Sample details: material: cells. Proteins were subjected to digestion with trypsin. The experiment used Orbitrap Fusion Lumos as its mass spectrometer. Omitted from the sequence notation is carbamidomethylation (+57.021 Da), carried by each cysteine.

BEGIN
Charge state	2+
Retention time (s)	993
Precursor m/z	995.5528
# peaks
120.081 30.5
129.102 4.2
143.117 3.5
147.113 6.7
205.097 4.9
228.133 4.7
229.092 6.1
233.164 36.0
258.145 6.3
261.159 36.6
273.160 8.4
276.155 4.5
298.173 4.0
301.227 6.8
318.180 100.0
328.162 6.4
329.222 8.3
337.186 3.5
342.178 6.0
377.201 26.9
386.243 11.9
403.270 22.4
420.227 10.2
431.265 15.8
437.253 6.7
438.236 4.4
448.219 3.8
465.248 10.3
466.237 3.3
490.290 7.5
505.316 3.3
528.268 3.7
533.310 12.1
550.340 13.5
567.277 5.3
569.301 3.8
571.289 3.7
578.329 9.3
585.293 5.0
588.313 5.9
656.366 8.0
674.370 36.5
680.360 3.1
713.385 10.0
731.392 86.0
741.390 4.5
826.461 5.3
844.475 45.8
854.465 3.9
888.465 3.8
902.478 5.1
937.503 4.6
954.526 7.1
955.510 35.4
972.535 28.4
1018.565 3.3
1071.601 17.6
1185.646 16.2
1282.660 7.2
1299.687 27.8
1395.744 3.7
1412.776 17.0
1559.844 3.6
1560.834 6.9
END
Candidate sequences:
- LFGLFLNNVQLGPSLTEK (99%)
Modified residues: none | Calculated monoisotopic mass: 1989.0935 Da | Mass error: -1.2 ppm | Precursor neutral mass: 1989.091 Da | Order not shown by the fragments: L1-F2, P13-S14
Annotated peaks: 120.08 [Imm-F]; 129.10 [y1-H2O]; 147.11 [y1]; 205.10 [int. FG]; 228.13 [int. LN]; 229.09 [int. NN]; 233.16 [a2]; 258.15 [y2-H2O]; 261.16 [b2]; 276.16 [y2]; 298.17 [int. PSL]; 318.18 [b3]; 328.16 [int. NNV]; 342.18 [int. LNN]; 377.20 [y3]; 403.27 [a4]; 431.27 [b4]; 465.25 [int. FGLF]; 490.29 [y4]; 528.27 [int. PSLTE]; 550.34 [a5]; 578.33 [b5]; 656.37 [y6-H2O]; 674.37 [y6]; 713.39 [y7-H2O]; 731.39 [y7]; 826.46 [y8-H2O]; 844.48 [y8]; 902.48 [b8-NH3]; 954.53 [y9-H2O]; 955.51 [y9-NH3]; 972.54 [y9]; 1018.57 [b9]; 1071.60 [y10]; 1185.65 [y11]; 1282.66 [y12-NH3]; 1299.69 [y12]; 1395.74 [y13-NH3]; 1412.78 [y13]; 1559.84 [y14]